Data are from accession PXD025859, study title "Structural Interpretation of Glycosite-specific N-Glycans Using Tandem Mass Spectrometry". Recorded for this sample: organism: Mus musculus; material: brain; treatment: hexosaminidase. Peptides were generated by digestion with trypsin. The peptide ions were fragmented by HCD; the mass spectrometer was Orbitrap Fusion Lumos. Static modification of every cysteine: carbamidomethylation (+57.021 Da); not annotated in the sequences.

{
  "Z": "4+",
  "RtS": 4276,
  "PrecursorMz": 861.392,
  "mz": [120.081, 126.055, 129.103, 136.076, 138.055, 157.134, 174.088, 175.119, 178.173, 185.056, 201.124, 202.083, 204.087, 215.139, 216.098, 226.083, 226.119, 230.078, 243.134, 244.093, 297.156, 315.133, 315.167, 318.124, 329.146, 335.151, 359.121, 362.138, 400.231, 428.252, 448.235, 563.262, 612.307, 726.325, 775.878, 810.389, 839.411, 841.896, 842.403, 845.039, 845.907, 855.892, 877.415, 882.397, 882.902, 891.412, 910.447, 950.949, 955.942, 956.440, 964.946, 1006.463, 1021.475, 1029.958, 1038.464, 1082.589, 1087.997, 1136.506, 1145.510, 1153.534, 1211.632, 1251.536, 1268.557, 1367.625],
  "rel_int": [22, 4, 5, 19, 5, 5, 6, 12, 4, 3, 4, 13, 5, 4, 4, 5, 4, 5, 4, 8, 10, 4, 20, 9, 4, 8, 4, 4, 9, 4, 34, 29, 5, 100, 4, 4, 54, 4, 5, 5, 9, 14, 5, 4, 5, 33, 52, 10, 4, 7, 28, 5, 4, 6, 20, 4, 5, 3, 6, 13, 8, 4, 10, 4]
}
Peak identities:
  726.33 y6
  839.41 y7
  120.08 immonium F
  1038.46 b18^2
  315.17 a3
  175.12 y1
  1029.96 b18-17^2
  315.13 int(GQE)
  1367.63 y12
  1136.51 b10-18
Best candidate: VQDHRSEQSSMSIEFGQESPEQSLAMDFSR [uncertain, 60%]
Precursor neutral mass: 3441.539 Da